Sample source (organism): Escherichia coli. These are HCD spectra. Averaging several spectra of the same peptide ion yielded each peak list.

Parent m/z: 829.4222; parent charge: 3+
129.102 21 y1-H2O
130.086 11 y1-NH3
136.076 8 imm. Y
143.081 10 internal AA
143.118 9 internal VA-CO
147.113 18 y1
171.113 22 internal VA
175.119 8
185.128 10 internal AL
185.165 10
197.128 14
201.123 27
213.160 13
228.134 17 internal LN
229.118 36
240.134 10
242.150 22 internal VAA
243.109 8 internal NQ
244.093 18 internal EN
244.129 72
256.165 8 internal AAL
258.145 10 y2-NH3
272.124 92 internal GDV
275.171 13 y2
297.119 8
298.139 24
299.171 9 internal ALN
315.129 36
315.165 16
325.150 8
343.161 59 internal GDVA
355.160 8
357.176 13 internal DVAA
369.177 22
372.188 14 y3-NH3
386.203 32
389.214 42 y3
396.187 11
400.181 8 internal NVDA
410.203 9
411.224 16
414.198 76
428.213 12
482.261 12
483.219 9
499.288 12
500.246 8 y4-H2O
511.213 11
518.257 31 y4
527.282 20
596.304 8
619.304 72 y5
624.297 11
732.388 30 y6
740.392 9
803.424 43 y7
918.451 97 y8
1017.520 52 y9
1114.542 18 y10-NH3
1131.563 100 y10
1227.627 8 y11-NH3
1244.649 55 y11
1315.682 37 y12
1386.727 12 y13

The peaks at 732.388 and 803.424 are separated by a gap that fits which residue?
The gap equals 71.036 and corresponds to alanine (A), which has a residue mass of 71.037.

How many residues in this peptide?
23 residues long.

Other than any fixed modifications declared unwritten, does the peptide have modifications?
No.

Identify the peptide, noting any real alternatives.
{"VYEHTAKGDVAALNVDALTENQK": 0.99}

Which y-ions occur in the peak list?
y1, y2, y3, y4, y5, y6, y7, y8, y9, y10, y11, y12 and y13.